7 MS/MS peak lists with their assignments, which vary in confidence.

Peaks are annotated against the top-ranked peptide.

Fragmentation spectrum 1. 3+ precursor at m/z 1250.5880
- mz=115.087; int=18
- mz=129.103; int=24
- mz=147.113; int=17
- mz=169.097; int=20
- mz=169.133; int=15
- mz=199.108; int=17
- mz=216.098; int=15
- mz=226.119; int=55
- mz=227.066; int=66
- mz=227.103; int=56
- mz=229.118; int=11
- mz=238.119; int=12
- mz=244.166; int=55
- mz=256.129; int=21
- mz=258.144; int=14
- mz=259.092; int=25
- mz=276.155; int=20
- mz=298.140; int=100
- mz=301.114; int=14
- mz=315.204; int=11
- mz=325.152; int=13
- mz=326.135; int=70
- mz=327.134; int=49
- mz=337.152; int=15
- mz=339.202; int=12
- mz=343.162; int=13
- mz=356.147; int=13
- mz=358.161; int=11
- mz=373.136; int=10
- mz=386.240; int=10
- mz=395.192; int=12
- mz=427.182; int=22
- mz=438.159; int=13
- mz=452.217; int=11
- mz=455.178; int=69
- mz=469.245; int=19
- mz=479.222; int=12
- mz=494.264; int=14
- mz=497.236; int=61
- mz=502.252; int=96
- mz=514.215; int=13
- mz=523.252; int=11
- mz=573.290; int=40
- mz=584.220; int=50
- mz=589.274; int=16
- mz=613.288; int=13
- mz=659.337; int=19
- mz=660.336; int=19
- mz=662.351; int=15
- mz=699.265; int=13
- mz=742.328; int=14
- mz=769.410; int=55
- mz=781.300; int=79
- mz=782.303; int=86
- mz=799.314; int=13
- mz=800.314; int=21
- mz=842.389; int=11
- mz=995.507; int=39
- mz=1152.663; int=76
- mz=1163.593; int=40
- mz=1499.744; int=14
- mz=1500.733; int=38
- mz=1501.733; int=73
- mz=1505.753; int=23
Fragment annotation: 147.113 is y1 +K, 276.155 is y2 +E, 502.252 is y4 +PE, 573.290 is y5 +A, 769.410 is y7 +PV, 995.507 is y9 +PE, 1163.593 is y11 +PA, 1505.753 is y15, 129.103 is y1-H2O, 258.144 is y2-H2O, 301.114 is b4-H3PO4, 497.236 is b6-H3PO4, 238.119 is internal-APS-H2O, 256.129 is internal-APS, 298.140 is internal-PEA, 339.202 is internal-PLQ, 343.162 is internal-PSAS, 356.147 is internal-PEE, 395.192 is internal-PEAP, 427.182 is internal-APEE, 452.217 is internal-EPQP, 494.264 is internal-PEPVA, 523.252 is internal-PQPEA, 589.274 is internal-PS[Phospho]PVK
Candidate sequences:
1. SSGS[Phospho]PVPS[Phospho]PVKAPLQEPQPEAPSASPAPEPVAPEEK via the M+1 peak	0.70
2. SS[Phospho]GSPVPS[Phospho]PVKAPLQEPQPEAPSASPAPEPVAPEEK via the M+1 peak	0.10
3. S[Phospho]SGSPVPS[Phospho]PVKAPLQEPQPEAPSASPAPEPVAPEEK via the M+1 peak	0.05

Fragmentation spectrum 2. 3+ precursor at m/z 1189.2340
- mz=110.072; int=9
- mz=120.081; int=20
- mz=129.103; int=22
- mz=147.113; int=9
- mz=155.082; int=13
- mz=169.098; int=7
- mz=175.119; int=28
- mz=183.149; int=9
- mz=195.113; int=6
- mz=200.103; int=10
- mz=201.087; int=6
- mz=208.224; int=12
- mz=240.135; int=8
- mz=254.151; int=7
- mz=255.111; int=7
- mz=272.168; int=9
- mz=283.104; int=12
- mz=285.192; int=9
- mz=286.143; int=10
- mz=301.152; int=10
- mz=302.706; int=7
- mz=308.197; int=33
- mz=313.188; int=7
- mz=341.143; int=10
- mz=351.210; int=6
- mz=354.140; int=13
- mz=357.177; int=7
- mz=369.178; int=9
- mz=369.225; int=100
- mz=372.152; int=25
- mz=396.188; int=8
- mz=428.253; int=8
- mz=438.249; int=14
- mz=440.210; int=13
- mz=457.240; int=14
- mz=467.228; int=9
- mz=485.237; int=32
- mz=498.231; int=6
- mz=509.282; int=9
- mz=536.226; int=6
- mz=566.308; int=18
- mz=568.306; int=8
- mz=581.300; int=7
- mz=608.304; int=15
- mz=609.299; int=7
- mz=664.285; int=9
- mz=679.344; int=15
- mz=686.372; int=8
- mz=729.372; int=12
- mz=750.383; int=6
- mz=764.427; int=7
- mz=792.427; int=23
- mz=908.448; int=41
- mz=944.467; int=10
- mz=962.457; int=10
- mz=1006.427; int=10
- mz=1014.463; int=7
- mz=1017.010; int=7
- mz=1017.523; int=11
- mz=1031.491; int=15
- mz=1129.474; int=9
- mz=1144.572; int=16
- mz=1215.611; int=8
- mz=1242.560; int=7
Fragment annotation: 175.119 is y1 +R, 272.168 is y2 +P, 369.225 is y3 +P, 536.226 is y4 +S[Phospho], 664.285 is y6 +GA, 1129.474 is y10, 1242.560 is y11 +L, 372.152 is b5, 485.237 is b6 +L, 679.344 is b8 +PP, 792.427 is b9 +L, 1017.523 is b12 +PGA, 438.249 is y4-H3PO4, 509.282 is y5-H3PO4, 566.308 is y6-H3PO4, 729.372 is y7-H3PO4, 944.467 is y9-H3PO4, 1031.491 is y10-H3PO4, 1144.572 is y11-H3PO4, 1215.611 is y12-H3PO4, 608.304 is y12-H3PO4++, 283.104 is b4-H2O, 354.140 is b5-H2O, 467.228 is b6-H2O, 457.240 is a6, 764.427 is a9, 155.082 is internal-PG, 195.113 is internal-PP, 200.103 is internal-AGA, 254.151 is internal-PGV, 308.197 is internal-LPP, 313.188 is internal-AGAL, 498.231 is internal-PGAGSQ
Candidate sequences:
1. GDAGALPPLPGAGSQSAGPGVS[Phospho]ALAAALSNTYGAS[Phospho]PPR via the M+2 peak	0.40
2. GDAGALPPLPGAGSQS[Phospho]AGPGVSALAAALSNTYGAS[Phospho]PPR via the M+2 peak	0.35
3. GDAGALPPLPGAGS[Phospho]QSAGPGVSALAAALSNTYGAS[Phospho]PPR via the M+2 peak	0.15

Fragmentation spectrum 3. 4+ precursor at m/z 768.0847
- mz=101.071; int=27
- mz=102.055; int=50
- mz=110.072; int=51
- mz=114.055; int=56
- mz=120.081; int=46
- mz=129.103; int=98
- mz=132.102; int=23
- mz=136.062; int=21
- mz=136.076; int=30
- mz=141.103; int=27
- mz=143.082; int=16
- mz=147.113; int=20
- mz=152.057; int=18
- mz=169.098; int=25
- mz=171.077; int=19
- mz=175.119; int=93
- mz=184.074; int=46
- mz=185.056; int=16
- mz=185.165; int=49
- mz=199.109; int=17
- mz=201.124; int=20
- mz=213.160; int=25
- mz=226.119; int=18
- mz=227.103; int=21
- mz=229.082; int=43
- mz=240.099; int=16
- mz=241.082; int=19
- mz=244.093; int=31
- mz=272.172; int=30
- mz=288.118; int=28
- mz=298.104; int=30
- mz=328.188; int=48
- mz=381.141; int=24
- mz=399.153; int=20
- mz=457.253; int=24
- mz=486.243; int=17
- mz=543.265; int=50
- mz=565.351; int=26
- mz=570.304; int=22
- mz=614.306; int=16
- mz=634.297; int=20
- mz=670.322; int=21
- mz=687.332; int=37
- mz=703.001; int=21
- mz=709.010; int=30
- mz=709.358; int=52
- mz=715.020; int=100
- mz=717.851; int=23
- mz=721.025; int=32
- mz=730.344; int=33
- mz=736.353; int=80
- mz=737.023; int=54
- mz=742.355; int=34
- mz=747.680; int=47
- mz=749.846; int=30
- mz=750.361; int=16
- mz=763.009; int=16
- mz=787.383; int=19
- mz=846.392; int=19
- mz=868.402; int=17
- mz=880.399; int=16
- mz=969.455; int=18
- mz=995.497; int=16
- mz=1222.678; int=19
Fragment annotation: 175.119 is y1 +R, 486.243 is y4 +SSH, 543.265 is y5 +G, 614.306 is y6 +A, 880.399 is b16++, 868.402 is y9-H3PO4, 969.455 is y10-H3PO4, 101.071 is Q immonium, 102.055 is E immonium, 110.072 is H immonium
Candidate sequences:
1. ADSTEQS[Phospho]AAAQLLQQHLETAS[Phospho]NAGSSHR via the M+1 peak	0.25
2. ADS[Phospho]TEQSAAAQLLQQHLETAS[Phospho]NAGSSHR via the M+1 peak	0.20
3. ADST[Phospho]EQSAAAQLLQQHLETAS[Phospho]NAGSSHR via the M+1 peak	0.20
4. ADSTEQS[Phospho]AAAQLLQQHLET[Phospho]ASNAGSSHR via the M+1 peak	0.05

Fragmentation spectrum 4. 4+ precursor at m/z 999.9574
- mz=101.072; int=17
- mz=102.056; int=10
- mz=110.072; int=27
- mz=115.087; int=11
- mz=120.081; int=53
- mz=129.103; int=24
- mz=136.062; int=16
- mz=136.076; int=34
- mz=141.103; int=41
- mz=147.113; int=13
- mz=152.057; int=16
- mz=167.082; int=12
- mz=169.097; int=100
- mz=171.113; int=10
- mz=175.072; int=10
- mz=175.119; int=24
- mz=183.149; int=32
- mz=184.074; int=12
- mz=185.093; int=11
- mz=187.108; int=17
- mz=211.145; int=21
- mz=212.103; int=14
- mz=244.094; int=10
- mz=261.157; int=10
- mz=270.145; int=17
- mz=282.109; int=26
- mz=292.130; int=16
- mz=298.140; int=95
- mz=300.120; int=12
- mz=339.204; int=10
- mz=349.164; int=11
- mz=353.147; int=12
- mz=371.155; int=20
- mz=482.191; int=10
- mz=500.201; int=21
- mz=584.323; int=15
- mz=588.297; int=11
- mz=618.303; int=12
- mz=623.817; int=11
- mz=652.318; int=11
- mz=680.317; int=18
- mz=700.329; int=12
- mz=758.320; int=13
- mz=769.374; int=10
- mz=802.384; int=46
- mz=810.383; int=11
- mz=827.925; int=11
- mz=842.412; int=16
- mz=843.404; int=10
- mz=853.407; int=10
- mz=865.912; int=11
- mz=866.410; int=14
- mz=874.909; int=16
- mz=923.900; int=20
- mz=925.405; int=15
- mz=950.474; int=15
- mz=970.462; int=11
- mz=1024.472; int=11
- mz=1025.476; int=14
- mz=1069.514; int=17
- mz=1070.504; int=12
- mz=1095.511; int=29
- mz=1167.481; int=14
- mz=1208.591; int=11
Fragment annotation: 175.119 is y1 +R, 618.303 is y7, 802.384 is y9 +PS, 1167.481 is y12 +PTS[Phospho], 758.320 is y15++ +PNH, 923.900 is y18++ +PAY, 300.120 is b3 +DSP, 371.155 is b4 +A, 500.201 is b5 +E, 1069.514 is y12-H3PO4, 874.909 is y18-H3PO4++, 282.109 is b3-H2O, 353.147 is b4-H2O, 482.191 is b5-H2O, 175.072 is a2, 298.140 is internal-PAE, 339.204 is internal-QIP, 349.164 is internal-PNH, 680.317 is internal-PAYPNH, 101.072 is Q immonium, 102.056 is E immonium, 110.072 is H immonium, 136.076 is Y immonium
Candidate sequences:
1. DSPAEPILANNHTDQAAYQIPAYPNHPTS[Phospho]PSGGQGGSR via the M+1 peak	0.50
2. DSPAEPILANNHTDQAAYQIPAYPNHPT[Phospho]SPSGGQGGSR via the M+1 peak	0.05

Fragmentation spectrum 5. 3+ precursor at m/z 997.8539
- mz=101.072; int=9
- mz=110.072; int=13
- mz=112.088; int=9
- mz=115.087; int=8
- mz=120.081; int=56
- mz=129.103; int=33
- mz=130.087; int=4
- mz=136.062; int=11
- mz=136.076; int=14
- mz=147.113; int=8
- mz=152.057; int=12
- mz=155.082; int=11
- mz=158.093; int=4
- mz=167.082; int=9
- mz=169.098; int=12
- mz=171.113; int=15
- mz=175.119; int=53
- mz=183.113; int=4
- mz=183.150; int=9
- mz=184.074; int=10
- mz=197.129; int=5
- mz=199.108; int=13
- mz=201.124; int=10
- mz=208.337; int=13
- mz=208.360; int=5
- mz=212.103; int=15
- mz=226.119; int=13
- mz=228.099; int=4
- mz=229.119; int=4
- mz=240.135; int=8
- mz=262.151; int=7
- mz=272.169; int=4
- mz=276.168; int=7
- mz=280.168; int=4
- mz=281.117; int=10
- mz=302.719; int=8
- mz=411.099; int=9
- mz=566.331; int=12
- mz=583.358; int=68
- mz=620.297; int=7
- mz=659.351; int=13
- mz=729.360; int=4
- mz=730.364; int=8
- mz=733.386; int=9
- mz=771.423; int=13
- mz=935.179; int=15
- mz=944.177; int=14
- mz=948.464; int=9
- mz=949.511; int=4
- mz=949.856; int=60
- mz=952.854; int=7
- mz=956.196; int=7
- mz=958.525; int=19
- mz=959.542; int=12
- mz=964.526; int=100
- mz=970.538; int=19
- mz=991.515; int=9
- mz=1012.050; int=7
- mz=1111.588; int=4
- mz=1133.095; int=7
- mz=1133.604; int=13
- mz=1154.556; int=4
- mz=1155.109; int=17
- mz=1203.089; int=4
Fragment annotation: 175.119 is y1 +R, 276.168 is y2 +T, 583.358 is y5 +PPL, 199.108 is b2 +TP, 771.423 is b14++, 158.093 is y1-NH3, 566.331 is y5-NH3, 1155.109 is b22-H3PO4++, 171.113 is a2, 964.526 is precursor-H3PO4+++, 991.515 is precursor-NH3+++, 101.072 is Q immonium, 112.088 is R-NH3 immonium
Candidate sequences:
1. TPTISLTRPTETSRPVTATSQT[Phospho]PPLTR via the M+2 peak	0.35
2. TPTISLTRPTETSRPVTATS[Phospho]QTPPLTR via the M+2 peak	0.10
3. TPTISLTRPTETSRPVTAT[Phospho]SQTPPLTR via the M+2 peak	0.10

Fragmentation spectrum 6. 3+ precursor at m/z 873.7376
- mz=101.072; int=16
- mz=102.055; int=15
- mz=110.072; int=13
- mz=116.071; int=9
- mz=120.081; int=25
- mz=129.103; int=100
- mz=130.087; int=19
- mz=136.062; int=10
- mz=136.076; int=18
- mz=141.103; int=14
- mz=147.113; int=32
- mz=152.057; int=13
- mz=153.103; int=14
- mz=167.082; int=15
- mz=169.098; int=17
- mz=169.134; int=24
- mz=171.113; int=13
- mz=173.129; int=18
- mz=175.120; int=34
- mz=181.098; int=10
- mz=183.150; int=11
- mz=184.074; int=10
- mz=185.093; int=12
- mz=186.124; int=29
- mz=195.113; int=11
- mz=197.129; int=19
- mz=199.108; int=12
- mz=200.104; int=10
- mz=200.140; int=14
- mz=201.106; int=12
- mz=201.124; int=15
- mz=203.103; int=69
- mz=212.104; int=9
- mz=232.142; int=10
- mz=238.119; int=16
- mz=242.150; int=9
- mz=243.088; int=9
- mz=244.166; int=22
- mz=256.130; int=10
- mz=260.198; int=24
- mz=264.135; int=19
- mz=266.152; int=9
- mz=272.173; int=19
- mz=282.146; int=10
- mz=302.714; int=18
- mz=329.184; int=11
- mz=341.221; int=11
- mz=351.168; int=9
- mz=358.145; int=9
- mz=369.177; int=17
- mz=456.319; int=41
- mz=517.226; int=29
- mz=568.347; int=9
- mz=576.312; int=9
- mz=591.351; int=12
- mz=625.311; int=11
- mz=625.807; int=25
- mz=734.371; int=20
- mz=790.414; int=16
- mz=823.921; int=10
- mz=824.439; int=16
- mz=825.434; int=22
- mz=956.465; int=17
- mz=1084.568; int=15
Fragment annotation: 147.113 is y1 +K, 260.198 is y2 +L, 456.319 is y4 +PV, 186.124 is b2 +KG, 517.226 is b5 +SED, 956.465 is b10, 1084.568 is b11 +K, 129.103 is y1-H2O, 130.087 is y1-NH3, 169.098 is b2-NH3, 256.130 is b3-NH3, 568.347 is internal-PASLAK, 102.055 is E immonium
Candidate sequences:
1. KGSEDPASLAKT[Phospho]PT[Phospho]TEEASTPVLK via the M+2 peak	0.20
2. KGSEDPASLAKT[Phospho]PTT[Phospho]EEASTPVLK via the M+2 peak	0.20
3. KGSEDPASLAKTPTTEEAS[Phospho]T[Phospho]PVLK via the M+2 peak	0.10
4. KGSEDPASLAKT[Phospho]PTTEEAST[Phospho]PVLK via the M+2 peak	0.10

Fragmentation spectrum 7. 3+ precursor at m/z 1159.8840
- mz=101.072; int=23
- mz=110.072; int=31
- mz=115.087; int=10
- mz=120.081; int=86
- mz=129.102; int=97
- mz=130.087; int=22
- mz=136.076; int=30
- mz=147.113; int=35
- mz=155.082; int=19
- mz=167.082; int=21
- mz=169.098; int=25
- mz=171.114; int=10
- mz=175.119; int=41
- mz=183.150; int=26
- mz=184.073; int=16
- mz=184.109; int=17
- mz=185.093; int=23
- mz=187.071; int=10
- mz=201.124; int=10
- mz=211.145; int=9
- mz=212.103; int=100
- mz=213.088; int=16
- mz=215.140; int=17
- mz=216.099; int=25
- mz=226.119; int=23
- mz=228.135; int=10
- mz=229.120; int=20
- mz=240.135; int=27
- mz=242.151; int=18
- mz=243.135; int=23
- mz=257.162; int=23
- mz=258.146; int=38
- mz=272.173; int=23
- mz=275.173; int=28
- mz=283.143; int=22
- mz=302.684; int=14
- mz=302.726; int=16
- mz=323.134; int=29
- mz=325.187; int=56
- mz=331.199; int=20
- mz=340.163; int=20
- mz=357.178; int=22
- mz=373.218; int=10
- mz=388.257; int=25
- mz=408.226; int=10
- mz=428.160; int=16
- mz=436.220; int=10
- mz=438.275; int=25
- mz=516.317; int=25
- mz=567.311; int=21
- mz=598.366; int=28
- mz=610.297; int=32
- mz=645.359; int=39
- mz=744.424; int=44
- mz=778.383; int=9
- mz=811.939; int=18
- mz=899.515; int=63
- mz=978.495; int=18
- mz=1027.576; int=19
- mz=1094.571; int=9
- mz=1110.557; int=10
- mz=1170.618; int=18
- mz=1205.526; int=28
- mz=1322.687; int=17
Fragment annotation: 147.113 is y1 +K, 275.173 is y2 +Q, 388.257 is y3 +I, 516.317 is y4 +Q, 645.359 is y5 +E, 744.424 is y6 +V, 1027.576 is y9 +PSV, 1205.526 is b11, 129.102 is y1-H2O, 130.087 is y1-NH3, 257.162 is y2-H2O, 258.146 is y2-NH3, 610.297 is b6-H3PO4, 778.383 is b8-H3PO4, 978.495 is b10-H3PO4, 212.103 is internal-GGP, 325.187 is internal-PNL, 357.178 is internal-VEQ, 438.275 is internal-PNLL, 101.072 is Q immonium, 120.081 is F immonium
Candidate sequences:
1. KSNPNS[Phospho]PATVEPNLLEADFDDGGPSVVEQIQK via the M+2 peak	0.75
2. KS[Phospho]NPNSPATVEPNLLEADFDDGGPSVVEQIQK via the M+2 peak	0.10

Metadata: Organism of origin: Neurospora crassa. Peptides were produced with trypsin as the protease. Instrument = Q Exactive.